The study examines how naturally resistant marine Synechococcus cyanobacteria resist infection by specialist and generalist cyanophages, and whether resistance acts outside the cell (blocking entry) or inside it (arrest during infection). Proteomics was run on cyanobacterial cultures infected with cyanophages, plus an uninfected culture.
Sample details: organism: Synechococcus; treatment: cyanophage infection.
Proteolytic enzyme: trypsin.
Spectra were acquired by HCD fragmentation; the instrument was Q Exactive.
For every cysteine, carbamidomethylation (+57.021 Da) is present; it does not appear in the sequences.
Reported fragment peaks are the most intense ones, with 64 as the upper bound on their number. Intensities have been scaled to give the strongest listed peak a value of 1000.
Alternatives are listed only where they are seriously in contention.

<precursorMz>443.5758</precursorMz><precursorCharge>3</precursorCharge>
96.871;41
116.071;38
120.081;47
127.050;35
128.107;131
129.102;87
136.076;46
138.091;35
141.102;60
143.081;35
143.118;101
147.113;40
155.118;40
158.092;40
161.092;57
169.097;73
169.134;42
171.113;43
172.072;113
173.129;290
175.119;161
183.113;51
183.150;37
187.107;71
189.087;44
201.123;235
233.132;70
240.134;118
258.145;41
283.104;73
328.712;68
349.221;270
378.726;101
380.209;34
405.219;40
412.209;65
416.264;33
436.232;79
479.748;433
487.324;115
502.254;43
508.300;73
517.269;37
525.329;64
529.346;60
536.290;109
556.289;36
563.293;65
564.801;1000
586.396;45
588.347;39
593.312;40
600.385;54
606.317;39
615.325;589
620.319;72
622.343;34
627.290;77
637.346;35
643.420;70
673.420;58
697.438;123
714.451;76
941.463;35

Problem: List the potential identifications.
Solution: VTGISTMNPPRR
Chance of being right: 99%

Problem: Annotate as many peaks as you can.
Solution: {"143.118": "int(GI-CO)", "158.092": "y1-NH3", "161.092": "int(ST-CO)", "171.113": "int(GI)", "173.129": "a2", "175.119": "y1", "183.113": "b2-H2O", "189.087": "int(ST)", "201.123": "b2", "240.134": "b3-H2O", "258.145": "b3", "436.232": "y7 2+", "479.748": "y8 2+", "508.300": "y4-NH3", "525.329": "y4", "536.290": "y9 2+", "556.289": "y10-NH3 2+", "564.801": "y10 2+", "606.317": "y11-H2O 2+", "615.325": "y11 2+", "622.343": "y5-NH3", "941.463": "y8-NH3"}

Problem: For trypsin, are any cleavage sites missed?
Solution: 1, namely after R11.

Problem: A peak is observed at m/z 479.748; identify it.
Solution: The peak at m/z 479.748 belongs to y8 2+, i.e. the last 8 residues (STMNPPRR), charge 2+.